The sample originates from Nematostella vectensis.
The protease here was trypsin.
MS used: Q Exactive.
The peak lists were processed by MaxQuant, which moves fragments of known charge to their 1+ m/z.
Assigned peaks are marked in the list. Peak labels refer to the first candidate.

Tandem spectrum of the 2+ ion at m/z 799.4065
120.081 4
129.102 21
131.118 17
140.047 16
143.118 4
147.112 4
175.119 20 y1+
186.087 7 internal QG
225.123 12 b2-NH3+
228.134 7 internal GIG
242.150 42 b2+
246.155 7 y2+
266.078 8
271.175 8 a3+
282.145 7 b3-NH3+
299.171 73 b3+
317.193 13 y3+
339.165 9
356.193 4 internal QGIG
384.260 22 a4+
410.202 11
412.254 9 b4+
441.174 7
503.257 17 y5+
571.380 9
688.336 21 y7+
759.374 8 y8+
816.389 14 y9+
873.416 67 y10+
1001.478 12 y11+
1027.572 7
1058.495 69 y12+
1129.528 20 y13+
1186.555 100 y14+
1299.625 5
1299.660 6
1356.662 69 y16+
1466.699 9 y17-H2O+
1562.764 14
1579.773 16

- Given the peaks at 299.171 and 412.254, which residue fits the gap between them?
  Delta = 113.083; match: leucine or isoleucine (L/I) (residue mass 113.084).

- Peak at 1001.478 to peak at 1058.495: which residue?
  The two peaks differ by 57.017; this matches glycine (G), residue mass 57.021.

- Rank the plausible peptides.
  LQGIGAGQGGAGQGEAAR, secure, 99%

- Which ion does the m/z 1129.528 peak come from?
  m/z 1129.528 is labelled y13+, which refers to the last 13 residues (AGQGGAGQGEAAR), charge 1+.

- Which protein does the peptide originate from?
  Uncharacterized protein (NEMVEDRAFT_v1g222210, A7T4H0), residues 189 to 206.

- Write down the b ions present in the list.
  b2, b3 and b4.

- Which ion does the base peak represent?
  m/z 1186.555 is identified as y14+, representing the last 14 residues (GAGQGGAGQGEAAR), charge 1+.